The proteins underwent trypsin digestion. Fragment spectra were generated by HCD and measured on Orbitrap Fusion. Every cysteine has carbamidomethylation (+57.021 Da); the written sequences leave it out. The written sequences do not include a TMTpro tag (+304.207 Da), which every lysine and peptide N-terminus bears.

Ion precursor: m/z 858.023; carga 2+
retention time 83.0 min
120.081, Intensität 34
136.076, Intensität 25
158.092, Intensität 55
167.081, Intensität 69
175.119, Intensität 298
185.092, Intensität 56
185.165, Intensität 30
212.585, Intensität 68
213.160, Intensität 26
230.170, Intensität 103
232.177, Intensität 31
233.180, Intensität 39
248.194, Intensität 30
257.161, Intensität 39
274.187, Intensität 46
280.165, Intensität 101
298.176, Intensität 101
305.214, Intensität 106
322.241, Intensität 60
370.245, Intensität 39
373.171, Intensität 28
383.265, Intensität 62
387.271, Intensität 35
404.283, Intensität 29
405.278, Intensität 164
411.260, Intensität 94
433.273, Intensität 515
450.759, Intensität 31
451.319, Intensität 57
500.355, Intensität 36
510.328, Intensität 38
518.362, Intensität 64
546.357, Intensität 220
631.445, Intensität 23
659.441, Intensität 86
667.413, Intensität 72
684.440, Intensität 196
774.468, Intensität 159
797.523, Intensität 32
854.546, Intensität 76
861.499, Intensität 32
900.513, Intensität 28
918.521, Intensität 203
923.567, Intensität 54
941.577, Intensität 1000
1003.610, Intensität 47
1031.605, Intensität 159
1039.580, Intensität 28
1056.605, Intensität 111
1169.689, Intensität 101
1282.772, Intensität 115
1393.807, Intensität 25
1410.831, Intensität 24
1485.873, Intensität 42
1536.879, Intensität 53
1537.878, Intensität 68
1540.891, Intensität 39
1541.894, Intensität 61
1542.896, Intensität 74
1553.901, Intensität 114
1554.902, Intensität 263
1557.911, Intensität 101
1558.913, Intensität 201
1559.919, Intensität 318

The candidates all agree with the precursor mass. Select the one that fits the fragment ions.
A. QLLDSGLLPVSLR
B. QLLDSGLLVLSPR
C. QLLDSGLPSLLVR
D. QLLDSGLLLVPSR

C, peptide QLLDSGLPSLLVR. Count the b and y ions that match: 15 for A, 15 for B, 18 for C and 15 for D.

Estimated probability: 99%
Peak labels: 158.092 (y1-NH3), 167.081 (internal PS-H2O), 175.119 (y1), 185.092 (internal PS), 185.165 (internal LV-CO), 213.160 (internal LV), 257.161 (y2-NH3), 274.187 (y2), 280.165 (internal LPS-H2O), 298.176 (internal LPS), 305.214 (cleaved tag), 370.245 (y3-NH3), 373.171 (internal LDSG), 387.271 (y3), 405.278 (a1), 411.260 (internal LPSL), 433.273 (b1), 500.355 (y4), 510.328 (internal PSLLV), 518.362 (a2), 546.357 (b2), 631.445 (a3), 659.441 (b3), 667.413 (y6-NH3), 684.440 (y6), 774.468 (b4), 797.523 (y7), 854.546 (y8), 861.499 (b5), 900.513 (b6-H2O), 918.521 (b6), 923.567 (y9-H2O), 941.577 (y9), 1003.610 (a7), 1031.605 (b7), 1039.580 (y10-NH3), 1056.605 (y10), 1169.689 (y11), 1282.772 (y12)